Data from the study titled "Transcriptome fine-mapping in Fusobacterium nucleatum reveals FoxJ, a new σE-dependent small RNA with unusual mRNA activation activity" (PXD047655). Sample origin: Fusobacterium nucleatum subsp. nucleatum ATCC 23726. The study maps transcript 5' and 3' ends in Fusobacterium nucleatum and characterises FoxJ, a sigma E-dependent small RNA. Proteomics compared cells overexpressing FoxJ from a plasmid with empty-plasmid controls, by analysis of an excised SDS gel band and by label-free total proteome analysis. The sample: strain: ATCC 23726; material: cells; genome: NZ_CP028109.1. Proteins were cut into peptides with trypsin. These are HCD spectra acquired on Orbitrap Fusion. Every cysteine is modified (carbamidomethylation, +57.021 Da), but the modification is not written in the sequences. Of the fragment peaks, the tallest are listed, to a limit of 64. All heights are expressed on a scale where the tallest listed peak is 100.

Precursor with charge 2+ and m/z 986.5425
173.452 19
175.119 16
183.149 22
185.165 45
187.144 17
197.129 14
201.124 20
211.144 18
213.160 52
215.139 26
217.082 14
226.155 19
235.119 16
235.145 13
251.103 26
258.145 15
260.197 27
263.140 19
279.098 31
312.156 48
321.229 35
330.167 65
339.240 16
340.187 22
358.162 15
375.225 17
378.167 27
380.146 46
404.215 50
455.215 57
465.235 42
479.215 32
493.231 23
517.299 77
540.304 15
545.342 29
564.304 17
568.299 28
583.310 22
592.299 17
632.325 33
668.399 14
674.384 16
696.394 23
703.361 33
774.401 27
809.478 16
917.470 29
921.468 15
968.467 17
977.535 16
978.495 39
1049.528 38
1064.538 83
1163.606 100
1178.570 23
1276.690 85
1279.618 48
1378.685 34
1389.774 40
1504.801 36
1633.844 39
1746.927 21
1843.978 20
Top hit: KPLEDIIVFNEEGVTIR (99%)
Calculated mass: 1971.0677 Da
Mass error: +1.4 ppm
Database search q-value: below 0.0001
Protein's organism: Fusobacterium nucleatum
Observed mass: 1971.070 Da
Order not fixed by the main ion series: N10-E11, G13-I16
Marked peaks: 175.119: y1+, 226.155: b2+, 258.145: GVT internal, 321.229: b3-H2O+, 339.240: b3+, 340.187: PLE internal, 358.162: LED internal, 455.215: PLED internal, 545.342: y5+, 568.299: PLEDI internal, 583.310: b5+, 668.399: a6+, 674.384: y6+, 696.394: b6+, 809.478: b7+, 917.470: y8+, 977.535: parent-H2O++, 1064.538: y9+, 1163.606: y10+, 1276.690: y11+, 1389.774: y12+, 1504.801: y13+, 1633.844: y14+, 1746.927: y15+, 1843.978: y16+